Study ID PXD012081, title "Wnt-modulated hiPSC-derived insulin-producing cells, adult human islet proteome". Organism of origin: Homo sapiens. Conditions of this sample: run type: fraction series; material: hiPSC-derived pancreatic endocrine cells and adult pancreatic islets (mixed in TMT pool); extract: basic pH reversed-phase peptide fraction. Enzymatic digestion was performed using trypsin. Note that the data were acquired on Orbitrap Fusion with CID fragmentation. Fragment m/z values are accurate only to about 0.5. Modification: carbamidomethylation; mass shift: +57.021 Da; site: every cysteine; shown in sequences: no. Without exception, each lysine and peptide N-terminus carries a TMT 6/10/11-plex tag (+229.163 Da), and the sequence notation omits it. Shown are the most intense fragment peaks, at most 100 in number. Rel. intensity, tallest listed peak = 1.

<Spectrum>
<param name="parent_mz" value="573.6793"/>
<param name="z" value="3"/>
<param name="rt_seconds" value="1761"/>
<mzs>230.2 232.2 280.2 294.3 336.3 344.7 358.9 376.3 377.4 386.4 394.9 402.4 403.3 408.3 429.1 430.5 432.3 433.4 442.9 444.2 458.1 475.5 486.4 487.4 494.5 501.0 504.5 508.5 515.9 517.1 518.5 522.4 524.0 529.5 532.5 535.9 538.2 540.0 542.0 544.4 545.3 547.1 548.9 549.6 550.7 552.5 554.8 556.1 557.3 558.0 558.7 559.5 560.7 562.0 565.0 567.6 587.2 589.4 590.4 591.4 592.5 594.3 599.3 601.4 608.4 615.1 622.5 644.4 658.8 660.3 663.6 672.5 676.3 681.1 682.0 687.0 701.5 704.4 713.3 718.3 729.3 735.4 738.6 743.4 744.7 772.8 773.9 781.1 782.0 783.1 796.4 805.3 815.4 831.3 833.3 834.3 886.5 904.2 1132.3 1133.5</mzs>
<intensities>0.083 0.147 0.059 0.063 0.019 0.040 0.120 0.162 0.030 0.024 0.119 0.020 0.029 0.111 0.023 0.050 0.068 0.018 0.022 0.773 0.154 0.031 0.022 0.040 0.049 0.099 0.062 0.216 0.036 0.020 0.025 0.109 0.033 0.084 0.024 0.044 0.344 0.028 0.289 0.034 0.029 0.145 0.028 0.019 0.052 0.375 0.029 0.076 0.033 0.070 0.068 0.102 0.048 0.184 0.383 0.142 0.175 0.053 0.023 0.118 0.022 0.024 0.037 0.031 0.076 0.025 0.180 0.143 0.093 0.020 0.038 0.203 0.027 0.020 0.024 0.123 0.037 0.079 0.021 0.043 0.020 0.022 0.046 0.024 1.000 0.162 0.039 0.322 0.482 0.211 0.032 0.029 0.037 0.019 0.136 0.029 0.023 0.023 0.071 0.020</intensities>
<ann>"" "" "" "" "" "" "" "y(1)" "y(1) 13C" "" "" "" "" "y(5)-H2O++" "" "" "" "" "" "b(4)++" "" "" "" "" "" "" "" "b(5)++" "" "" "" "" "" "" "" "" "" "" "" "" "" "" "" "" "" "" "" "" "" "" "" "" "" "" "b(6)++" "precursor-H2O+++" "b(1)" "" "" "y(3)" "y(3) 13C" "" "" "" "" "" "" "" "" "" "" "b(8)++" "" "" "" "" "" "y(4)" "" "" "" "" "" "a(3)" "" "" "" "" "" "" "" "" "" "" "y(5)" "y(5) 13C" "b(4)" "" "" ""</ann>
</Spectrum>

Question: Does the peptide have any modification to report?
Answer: Nope.

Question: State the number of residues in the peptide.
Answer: Residue count: 9.

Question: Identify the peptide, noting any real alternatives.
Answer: KPSDELSQK
Posterior probability: 99%

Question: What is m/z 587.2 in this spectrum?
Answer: The m/z 587.2 peak is b(1), meaning the first residue (K), charge 1+.

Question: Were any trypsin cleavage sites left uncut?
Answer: Zero.

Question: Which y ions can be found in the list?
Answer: y1, y3, y4 and y5.